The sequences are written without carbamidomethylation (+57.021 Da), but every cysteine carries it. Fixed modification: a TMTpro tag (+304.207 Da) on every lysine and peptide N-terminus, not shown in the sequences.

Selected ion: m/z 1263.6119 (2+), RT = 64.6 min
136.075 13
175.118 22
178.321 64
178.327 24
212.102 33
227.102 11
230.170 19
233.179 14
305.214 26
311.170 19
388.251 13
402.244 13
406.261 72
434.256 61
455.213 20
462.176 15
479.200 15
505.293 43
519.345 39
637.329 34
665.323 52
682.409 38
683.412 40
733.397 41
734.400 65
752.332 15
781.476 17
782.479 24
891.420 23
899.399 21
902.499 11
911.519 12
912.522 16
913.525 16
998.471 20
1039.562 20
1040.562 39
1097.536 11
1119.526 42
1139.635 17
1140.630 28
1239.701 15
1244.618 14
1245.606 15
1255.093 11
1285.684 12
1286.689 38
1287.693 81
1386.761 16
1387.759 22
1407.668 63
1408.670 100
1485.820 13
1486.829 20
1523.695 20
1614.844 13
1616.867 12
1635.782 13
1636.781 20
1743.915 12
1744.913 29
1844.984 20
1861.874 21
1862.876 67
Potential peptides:
* EACPELDYFVVFSSVSCGR 90%
Formula: C105[13C]7H169N25[15N]2O35S2
Theoretical neutral mass: 2525.1891 Da
Matched intensity: 42%
Cleavages seen: 13 of 18
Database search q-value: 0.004
Protein's organism: Homo sapiens
Peaks accounted for:
136.075 13 Y immonium
175.118 22 y1
178.321 64 none
178.327 24 none
212.102 33 none
227.102 11 none
230.170 19 none
233.179 14 none
305.214 26 cleaved tag
311.170 19 none
388.251 13 none
402.244 13 none
406.261 72 a1
434.256 61 b1
455.213 20 internal PELD
462.176 15 y4-17
479.200 15 y4
505.293 43 b2
519.345 39 none
637.329 34 a3
665.323 52 b3
682.409 38 none
683.412 40 none
733.397 41 none
734.400 65 none
752.332 15 y7
781.476 17 none
782.479 24 none
891.420 23 b5
899.399 21 y8
902.499 11 none
911.519 12 none
912.522 16 none
913.525 16 none
998.471 20 y9
1039.562 20 none
1040.562 39 none
1097.536 11 y10
1119.526 42 b7
1139.635 17 none
1140.630 28 none
1239.701 15 none
1244.618 14 y11
1245.606 15 none
1255.093 11 prec-17^2
1285.684 12 none
1286.689 38 none
1287.693 81 none
1386.761 16 none
1387.759 22 none
1407.668 63 y12
1408.670 100 y12+i
1485.820 13 none
1486.829 20 none
1523.695 20 none
1614.844 13 none
1616.867 12 none
1635.782 13 y14
1636.781 20 y14+i
1743.915 12 none
1744.913 29 none
1844.984 20 none
1861.874 21 b13
1862.876 67 none

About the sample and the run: Species: Homo sapiens. Experimental condition: strain: SK-N-BE(2)C; material: cells; medium: DMEM with 10% fetal bovine serum; mixed conditions: Regorafenib vs DMSO vehicle, DHODH shRNA knockdown vs LacZ control; fraction: fraction 7. The digest was prepared with trypsin. Note that the data were acquired on Orbitrap Fusion Lumos with HCD fragmentation.